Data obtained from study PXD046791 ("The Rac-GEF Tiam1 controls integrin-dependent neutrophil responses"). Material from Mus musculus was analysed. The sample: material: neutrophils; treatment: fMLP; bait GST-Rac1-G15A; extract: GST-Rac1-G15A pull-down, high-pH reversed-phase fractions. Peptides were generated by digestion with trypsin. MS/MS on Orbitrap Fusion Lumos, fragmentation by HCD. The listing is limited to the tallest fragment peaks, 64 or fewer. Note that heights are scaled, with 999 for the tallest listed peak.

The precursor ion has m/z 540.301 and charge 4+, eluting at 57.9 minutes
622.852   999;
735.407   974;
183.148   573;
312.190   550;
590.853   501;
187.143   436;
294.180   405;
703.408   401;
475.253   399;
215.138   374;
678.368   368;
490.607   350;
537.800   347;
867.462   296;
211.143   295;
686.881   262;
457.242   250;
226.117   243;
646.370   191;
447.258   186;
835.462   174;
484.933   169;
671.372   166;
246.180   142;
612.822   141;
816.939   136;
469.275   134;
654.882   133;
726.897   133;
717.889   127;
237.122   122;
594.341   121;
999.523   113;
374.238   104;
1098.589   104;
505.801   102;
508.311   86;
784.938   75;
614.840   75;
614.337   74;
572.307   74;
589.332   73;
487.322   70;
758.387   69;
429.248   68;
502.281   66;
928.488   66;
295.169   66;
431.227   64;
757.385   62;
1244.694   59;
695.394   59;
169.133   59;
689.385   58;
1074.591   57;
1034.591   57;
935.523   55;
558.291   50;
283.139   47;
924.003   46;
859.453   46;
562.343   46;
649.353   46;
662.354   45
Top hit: LTPITYPQGLAMAK[Carbamidomethyl]EIGAVK (prob. 50%); LTPITYPQGLAM[Carbamidomethyl]AKEIGAVK (prob. 20%); LTPITYPQGLAMAKE[Carbamidomethyl]IGAVK (prob. 5%)
The site of the modification is ambiguous.
Neutral mass: 2157.175 Da
Assignments (first sequence):
622.852   999 y12 2+;
735.407   974 y14 2+;
183.148   573 int. PI-CO;
312.190   550 b3;
590.853   501 n/a;
187.143   436 a2;
294.180   405 b3-H2O;
703.408   401 n/a;
475.253   399 int. PITY;
215.138   374 b2;
678.368   368 y13-NH3 2+;
490.607   350 y14 3+;
537.800   347 y10 2+;
867.462   296 y16 2+;
211.143   295 int. PI;
686.881   262 y13 2+;
457.242   250 n/a;
226.117   243 int. PQ;
646.370   191 n/a;
447.258   186 n/a;
835.462   174 n/a;
484.933   169 n/a;
671.372   166 b6-H2O;
246.180   142 y2;
612.822   141 n/a;
816.939   136 y15 2+;
469.275   134 n/a;
654.882   133 n/a;
726.897   133 y14-NH3 2+;
717.889   127 n/a;
237.122   122 n/a;
594.341   121 y11 2+;
999.523   113 n/a;
374.238   104 y4;
1098.589   104 n/a;
505.801   102 n/a;
508.311   86 b5-H2O;
784.938   75 n/a;
614.840   75 y12-NH3 2+ iso1;
614.337   74 y12-NH3 2+;
572.307   74 int. PITYP;
589.332   73 n/a;
487.322   70 y5;
758.387   69 n/a;
429.248   68 n/a;
502.281   66 y9 2+;
928.488   66 n/a;
295.169   66 n/a;
431.227   64 n/a;
757.385   62 n/a;
1244.694   59 y12;
695.394   59 n/a;
169.133   59 n/a;
689.385   58 b6;
1074.591   57 y10;
1034.591   57 n/a;
935.523   55 n/a;
558.291   50 n/a;
283.139   47 int. PQG;
924.003   46 y17 2+;
859.453   46 n/a;
562.343   46 n/a;
649.353   46 n/a;
662.354   45 n/a